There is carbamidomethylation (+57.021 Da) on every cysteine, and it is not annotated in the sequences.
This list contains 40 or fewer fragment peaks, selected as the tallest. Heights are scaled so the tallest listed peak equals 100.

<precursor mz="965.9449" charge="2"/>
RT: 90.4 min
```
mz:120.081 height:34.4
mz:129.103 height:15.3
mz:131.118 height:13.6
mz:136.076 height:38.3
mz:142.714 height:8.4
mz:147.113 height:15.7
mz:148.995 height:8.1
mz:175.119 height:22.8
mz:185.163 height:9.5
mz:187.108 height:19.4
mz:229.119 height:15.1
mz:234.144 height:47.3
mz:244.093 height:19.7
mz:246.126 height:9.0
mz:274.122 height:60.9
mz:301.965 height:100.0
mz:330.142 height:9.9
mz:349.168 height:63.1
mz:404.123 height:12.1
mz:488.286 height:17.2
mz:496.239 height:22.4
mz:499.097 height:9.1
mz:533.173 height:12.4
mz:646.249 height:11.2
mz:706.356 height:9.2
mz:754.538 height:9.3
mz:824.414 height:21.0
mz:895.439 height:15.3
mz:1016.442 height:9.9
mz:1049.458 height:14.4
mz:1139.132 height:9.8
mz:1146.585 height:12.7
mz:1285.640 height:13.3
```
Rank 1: ICNEELNYASQLFN(deam)SK (prob. 99%)
Calculated mass: 1929.8778 Da
Error: -1.3 ppm
Matched intensity: 54%
Backbone bonds with an ion: 7 of 15
Precursor neutral mass: 1929.875 Da
Assigned peaks: 349.168 y_3, 274.122 b_2, 234.144 y_2, 136.076 Y immonium, 120.081 F immonium, 496.239 y_4, 824.414 y_7, 244.093 int NE, 147.113 y_1, 129.103 y_1-H2O, 1285.640 y_11, 404.123 int CNE, 646.249 b_5, 246.126 a_2

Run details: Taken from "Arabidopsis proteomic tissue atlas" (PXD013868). Sample species: Arabidopsis thaliana. Conditions of this sample: strain: Columbia-0; genotype: wild type. Protease used: trypsin. Acquisition: HCD on Q Exactive HF.